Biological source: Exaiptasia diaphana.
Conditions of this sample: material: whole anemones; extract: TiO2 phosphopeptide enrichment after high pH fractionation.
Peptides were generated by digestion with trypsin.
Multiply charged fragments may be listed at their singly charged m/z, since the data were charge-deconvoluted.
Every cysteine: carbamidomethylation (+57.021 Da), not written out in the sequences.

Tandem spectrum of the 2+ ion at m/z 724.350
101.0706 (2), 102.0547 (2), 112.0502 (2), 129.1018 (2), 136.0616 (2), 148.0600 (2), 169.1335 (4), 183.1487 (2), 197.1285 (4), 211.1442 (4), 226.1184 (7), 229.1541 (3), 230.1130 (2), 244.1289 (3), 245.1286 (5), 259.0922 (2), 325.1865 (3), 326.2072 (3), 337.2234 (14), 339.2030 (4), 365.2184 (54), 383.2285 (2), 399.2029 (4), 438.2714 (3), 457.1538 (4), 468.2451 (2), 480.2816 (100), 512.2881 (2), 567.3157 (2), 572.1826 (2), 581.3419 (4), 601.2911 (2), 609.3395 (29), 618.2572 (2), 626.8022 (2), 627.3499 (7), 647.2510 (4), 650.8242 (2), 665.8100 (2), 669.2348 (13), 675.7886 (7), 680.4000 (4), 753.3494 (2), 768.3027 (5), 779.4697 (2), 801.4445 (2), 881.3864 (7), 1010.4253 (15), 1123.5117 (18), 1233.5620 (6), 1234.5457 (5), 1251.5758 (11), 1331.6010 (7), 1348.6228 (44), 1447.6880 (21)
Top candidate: none found